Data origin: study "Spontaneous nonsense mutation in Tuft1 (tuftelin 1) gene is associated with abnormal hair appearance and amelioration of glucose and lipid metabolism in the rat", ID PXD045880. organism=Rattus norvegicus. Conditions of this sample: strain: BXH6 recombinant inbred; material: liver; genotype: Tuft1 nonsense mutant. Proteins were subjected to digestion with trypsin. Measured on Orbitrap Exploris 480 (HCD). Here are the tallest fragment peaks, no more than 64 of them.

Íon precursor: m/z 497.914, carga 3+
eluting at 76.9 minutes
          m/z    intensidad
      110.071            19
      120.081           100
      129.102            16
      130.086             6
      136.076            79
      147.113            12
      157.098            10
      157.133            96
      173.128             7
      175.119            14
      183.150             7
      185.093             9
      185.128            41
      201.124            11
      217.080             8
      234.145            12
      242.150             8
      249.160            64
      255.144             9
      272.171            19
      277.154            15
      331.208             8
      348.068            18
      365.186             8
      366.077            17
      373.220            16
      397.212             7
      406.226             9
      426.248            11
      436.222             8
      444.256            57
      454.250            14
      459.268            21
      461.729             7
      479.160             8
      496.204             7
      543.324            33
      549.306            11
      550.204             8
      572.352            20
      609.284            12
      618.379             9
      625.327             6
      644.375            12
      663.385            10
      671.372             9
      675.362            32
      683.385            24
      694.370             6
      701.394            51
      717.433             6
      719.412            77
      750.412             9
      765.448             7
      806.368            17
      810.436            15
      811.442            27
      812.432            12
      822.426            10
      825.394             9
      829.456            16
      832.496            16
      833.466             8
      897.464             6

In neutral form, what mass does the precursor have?
Applying (m/z − 1.00728) × 3 yields 1490.720 Da.

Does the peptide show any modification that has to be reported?
Modified: yes (methylthio (MMTS) blocking on C3).

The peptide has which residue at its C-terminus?
Arginine, written R.

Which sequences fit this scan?
ALC[+45.9877]SELQGTVATPR
Estimated confidence: very strong

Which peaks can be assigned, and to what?
157.133 -> a2, 444.256 -> y4, 701.394 -> y7, 185.128 -> b2, 543.324 -> y5, 811.442 -> y8-H2O, 683.385 -> y7-H2O, 272.171 -> y2, 348.068 -> int. C[+45.9877]SE-H2O, 366.077 -> int. C[+45.9877]SE, 373.220 -> y3, 829.456 -> y8, 175.119 -> y1, 812.432 -> y8-NH3, 644.375 -> y6, 426.248 -> y4-H2O, 255.144 -> y2-NH3, 406.226 -> y8-H2O 2+, 550.204 -> b5, 479.160 -> int. LC[+45.9877]SE